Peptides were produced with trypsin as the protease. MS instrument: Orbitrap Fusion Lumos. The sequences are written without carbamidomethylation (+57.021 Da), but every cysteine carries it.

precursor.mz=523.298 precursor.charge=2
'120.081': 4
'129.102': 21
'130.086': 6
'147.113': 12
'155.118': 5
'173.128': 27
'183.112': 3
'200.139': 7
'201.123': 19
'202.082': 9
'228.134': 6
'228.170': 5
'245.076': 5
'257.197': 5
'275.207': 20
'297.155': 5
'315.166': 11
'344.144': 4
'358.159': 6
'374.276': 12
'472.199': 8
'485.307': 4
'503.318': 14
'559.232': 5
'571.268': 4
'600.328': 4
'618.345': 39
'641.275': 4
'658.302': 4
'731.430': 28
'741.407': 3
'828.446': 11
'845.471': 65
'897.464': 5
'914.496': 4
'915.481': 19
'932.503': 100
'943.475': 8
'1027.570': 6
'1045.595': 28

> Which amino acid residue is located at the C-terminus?
Lysine, written K.

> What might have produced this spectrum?
IDNSLDKLK
Confidence: high, 90%
Runners-up: IDNSLDLKK (very low, 5%)
These differ by one swap of neighbours.

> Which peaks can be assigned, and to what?
y1-H2O = 129.102; y1-NH3 = 130.086; y1 = 147.113; a2 = 201.123; a3 = 315.166; y4-H2O = 485.307; y4 = 503.318; b6-NH3 = 641.275; b6 = 658.302; y8-H2O = 914.496; y8-NH3 = 915.481; y8 = 932.503; parent = 1045.595

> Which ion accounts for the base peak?
The identity of the m/z 932.503 peak is y8: the last 8 residues (DNSLDKLK), charge 1+.

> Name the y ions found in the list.
y1, y4 and y8.